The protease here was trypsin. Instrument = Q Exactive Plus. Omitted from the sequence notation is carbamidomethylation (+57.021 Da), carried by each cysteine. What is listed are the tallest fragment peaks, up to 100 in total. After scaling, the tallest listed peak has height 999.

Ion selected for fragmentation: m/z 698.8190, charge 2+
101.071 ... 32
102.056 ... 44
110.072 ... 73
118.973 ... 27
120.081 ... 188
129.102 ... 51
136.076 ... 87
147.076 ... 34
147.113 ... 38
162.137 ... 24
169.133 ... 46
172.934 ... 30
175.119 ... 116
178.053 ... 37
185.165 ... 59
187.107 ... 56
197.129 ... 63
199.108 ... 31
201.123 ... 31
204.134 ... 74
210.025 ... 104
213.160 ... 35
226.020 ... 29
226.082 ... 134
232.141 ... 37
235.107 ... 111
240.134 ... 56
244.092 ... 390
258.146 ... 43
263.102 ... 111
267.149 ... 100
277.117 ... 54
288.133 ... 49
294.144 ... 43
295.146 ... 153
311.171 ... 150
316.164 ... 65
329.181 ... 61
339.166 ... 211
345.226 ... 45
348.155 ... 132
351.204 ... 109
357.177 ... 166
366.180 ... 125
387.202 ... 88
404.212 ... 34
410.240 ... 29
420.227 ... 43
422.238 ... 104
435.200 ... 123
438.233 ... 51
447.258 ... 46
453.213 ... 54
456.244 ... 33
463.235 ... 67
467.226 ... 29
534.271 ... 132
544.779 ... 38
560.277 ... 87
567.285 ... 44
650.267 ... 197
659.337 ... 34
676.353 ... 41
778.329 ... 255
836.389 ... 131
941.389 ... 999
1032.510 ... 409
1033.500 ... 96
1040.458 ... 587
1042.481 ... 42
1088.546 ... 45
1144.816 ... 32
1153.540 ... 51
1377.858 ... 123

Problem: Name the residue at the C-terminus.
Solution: Arginine, written R.

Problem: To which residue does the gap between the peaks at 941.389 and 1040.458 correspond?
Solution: The separation is 99.069, consistent with valine (V) at residue mass 99.068.

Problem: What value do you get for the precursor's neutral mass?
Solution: Using (m/z − 1.00728) × 2, the mass is 1395.623 Da.

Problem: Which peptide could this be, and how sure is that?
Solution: ENIVYQCWER
P(correct): 0.99

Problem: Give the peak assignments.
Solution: y6 (941.389), y7 (1040.458), b2 (244.092), y5 (778.329), b3-H2O (339.166), y4 (650.267), b3 (357.177), b2-H2O (226.082), y1 (175.119), immonium Y (136.076), a3 (329.181), IV-CO internal (185.165), y8 (1153.540), b4-H2O (438.233), a1 (102.056), IV internal (213.160), b4 (456.244), immonium Q (101.071)

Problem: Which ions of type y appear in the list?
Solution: y1, y4, y5, y6, y7 and y8.